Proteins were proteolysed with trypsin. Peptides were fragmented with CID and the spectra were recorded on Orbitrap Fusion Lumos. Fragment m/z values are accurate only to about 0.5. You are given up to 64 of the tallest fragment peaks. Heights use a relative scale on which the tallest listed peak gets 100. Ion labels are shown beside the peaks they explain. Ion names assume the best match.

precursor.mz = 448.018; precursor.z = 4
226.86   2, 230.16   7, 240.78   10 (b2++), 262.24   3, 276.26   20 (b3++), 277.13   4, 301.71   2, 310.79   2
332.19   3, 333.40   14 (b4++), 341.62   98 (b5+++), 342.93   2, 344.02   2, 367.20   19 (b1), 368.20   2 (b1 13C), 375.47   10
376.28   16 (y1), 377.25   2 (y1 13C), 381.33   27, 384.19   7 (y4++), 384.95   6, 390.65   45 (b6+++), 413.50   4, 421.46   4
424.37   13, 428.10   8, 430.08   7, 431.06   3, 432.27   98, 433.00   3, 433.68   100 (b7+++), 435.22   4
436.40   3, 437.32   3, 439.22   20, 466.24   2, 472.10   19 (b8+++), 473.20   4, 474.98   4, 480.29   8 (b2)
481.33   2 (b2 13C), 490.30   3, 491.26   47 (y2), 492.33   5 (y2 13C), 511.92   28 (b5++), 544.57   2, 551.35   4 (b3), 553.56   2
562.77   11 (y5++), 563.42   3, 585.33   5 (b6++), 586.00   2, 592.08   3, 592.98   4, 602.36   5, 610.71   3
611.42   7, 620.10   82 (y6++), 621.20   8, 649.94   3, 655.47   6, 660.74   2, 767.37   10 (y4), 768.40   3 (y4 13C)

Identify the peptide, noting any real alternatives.
1. (tmt)-HLANK(tmt)FEDK(tmt) (99%)

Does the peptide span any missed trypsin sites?
Missed cleavage count: 1; located after K5.

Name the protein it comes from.
Protein disulfide-isomerase A3 (Pdia3, P11598), residues 210 to 218.